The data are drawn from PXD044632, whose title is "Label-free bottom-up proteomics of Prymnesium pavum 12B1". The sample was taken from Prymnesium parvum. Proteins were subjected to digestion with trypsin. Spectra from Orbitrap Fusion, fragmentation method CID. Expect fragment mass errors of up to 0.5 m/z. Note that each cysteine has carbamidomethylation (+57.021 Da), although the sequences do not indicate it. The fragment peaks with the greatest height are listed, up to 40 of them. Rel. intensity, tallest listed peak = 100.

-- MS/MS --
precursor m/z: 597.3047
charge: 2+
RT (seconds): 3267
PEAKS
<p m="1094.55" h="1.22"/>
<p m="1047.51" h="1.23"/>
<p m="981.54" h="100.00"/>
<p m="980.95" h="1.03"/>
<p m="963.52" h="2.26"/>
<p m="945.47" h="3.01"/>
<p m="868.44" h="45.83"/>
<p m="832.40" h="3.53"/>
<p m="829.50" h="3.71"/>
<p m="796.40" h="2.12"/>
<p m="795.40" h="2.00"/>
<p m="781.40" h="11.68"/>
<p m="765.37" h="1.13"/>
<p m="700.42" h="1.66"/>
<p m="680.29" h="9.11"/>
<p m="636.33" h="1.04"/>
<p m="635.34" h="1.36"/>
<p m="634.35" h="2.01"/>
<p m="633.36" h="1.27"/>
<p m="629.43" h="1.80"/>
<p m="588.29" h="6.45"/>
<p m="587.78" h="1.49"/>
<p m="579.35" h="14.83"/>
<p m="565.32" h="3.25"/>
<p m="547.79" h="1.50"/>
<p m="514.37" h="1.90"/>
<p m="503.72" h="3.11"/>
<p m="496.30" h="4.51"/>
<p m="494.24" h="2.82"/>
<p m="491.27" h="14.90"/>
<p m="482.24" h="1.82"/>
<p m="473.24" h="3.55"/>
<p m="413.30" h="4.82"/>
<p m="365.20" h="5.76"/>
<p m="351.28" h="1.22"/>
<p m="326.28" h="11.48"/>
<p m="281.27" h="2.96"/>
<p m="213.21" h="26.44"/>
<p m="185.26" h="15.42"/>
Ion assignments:
365.20,y3 +SMK
494.24,y4 +E
565.32,y5 +A
680.29,y6 +D
781.40,y7 +T
868.44,y8 +S
981.54,y9 +I
491.27,y9²⁺
213.21,b2 +VI
326.28,b3 +I
413.30,b4 +S
514.37,b5 +T
629.43,b6 +D
700.42,b7 +A
829.50,b8 +E
1047.51,b10 +SM
963.52,y9-H2O
496.30,b5-H2O
185.26,a2
588.29,p-H2O²⁺
Candidate: VIISTDAESMK
Est. probability: 99%
Molecular formula: C50H88N12O19S
Theoretical neutral mass: 1192.6009 Da
Precursor error: -5.1 ppm
Share of listed intensity explained: 85%
Backbone bonds with an ion: 8 of 10
Source protein: Enoyl reductase (ER) domain-containing protein (AB1Y20_020016, A0AB34JWU6)
Location: 228-238